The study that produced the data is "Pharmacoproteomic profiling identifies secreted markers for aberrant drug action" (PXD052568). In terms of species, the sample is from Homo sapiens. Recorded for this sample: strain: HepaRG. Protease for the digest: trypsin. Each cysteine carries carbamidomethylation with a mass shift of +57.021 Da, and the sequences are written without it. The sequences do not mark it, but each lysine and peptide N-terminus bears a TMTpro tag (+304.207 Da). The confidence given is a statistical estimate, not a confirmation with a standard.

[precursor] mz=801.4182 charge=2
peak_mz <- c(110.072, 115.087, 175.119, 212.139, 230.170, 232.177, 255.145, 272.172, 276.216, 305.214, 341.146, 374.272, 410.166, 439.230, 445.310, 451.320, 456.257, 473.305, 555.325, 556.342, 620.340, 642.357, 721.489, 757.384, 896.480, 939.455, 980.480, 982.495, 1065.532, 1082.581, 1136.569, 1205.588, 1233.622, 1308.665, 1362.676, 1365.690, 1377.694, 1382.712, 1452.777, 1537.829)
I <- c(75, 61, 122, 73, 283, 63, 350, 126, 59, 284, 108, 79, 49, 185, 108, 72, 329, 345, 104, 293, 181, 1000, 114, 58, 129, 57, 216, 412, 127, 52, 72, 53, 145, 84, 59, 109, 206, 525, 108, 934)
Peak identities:
  175.119 y1 +R
  272.172 y2 +P
  456.257 y4 +PS
  555.325 y5 +V
  642.357 y6 +S
  757.384 y7 +D
  982.495 y9 +PQ
  473.305 b2 +PA
  620.340 b3 +M[Oxidation]
  255.145 y2-NH3
  439.230 y4-NH3
  1065.532 y10-CH4SO
  1136.569 y11-CH4SO
  556.342 b3-CH4SO
  896.480 b6-CH4SO
  1082.581 b8-CH4SO
  374.272 a1
  445.310 a2
  341.146 internal PQD
  305.214 tag ion
Sequences that fit: {"PAM[Oxidation]PQDSVPSPR": 0.99}
PTMs: oxidation on M3 | Chemical formula: C62[13C]7H113N17[15N]2O22S | Monoisotopic mass: 1600.8204 Da | Matched intensity: 57% | Bond coverage: 8 of 11 | Observed mass: 1600.822 Da